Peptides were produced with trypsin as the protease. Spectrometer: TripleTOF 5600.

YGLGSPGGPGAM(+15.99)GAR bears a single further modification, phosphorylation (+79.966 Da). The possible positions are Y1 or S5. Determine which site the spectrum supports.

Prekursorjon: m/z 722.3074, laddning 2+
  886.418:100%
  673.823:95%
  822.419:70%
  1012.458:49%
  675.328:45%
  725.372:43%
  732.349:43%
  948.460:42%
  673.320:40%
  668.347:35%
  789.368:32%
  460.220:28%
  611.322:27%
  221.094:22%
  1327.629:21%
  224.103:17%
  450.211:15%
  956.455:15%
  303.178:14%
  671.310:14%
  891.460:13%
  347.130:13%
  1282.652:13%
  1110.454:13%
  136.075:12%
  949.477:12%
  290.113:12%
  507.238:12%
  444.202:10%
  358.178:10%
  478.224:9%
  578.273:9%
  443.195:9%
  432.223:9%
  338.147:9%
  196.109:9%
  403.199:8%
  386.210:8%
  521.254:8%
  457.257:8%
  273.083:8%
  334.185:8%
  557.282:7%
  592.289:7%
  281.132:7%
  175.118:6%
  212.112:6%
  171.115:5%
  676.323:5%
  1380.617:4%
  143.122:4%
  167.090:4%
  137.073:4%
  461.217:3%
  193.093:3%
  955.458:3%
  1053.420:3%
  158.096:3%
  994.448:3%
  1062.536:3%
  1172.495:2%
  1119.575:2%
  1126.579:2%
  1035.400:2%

The site is S5, that is, YGLGS(+79.97)PGGPGAM(+15.99)GAR. The modification must be on S5, not on Y1, to fit b(2) at 221.094, y(11) at 1053.420 and y(12) at 1110.454.

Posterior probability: 0.99
Marked peaks:
136.075  Imm-Y
171.115  internal GL
175.118  y(1)
221.094  b(2)
303.178  y(3)
450.211  y(4)
460.220  b(5)-H3PO4
478.224  y(11)-H3PO4^2+
521.254  y(5)
557.282  b(6)-H3PO4
578.273  y(6)
668.347  y(8)-CH4SO
671.310  b(8)-H3PO4
673.320  p-H3PO4^2+
675.328  y(7)
725.372  y(9)-CH4SO
732.349  y(8)
789.368  y(9)
822.419  y(10)-CH4SO
886.418  y(10)
955.458  y(11)-H3PO4
1012.458  y(12)-H3PO4
1035.400  y(11)-H2O
1053.420  y(11)
1110.454  y(12)